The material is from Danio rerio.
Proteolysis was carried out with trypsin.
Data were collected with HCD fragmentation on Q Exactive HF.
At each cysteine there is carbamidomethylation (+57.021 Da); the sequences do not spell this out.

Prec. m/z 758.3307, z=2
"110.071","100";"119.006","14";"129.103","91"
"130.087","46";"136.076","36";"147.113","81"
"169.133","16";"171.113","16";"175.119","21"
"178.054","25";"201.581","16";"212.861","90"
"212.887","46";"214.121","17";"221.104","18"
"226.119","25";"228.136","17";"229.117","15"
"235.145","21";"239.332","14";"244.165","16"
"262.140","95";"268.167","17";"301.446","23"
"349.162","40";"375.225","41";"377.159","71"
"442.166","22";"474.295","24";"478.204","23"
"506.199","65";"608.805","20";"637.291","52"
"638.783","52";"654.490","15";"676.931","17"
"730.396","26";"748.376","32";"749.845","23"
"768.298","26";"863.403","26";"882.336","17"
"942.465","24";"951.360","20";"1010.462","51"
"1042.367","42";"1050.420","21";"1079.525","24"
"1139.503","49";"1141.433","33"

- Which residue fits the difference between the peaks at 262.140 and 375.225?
  Taking the difference yields 113.085, in agreement with leucine or isoleucine (L/I), residue mass 113.084.

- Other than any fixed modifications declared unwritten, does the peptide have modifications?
  Yep: cyclisation to pyroglutamate on the N-terminus.

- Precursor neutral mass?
  1514.647 Da [(m/z − 1.00728) × 2].

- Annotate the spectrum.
  110.071 -> H immonium | 129.103 -> y1-H2O | 130.087 -> y1-NH3 | 147.113 -> y1 | 229.117 -> internal LD | 262.140 -> y2 | 349.162 -> a3 | 375.225 -> y3 | 377.159 -> b3 | 474.295 -> y4 | 478.204 -> a4 | 506.199 -> b4 | 638.783 -> y10^2 | 748.376 -> y6 | 768.298 -> b6 | 863.403 -> y7 | 882.336 -> b7 | 1010.462 -> y8 | 1042.367 -> b8 | 1139.503 -> y9 | 1141.433 -> b9

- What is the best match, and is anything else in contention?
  {"[Gln->pyro-Glu]-QQHEFDNCVLDK": 0.99}

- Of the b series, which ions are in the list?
  b3, b4, b6, b7, b8 and b9.

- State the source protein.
  NADH dehydrogenase [ubiquinone] 1 alpha subcomplex subunit 8 (ndufa8, Q6PC22), residues 103 to 114.

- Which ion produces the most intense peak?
  The ion H immonium accounts for m/z 110.071: the immonium ion of histidine.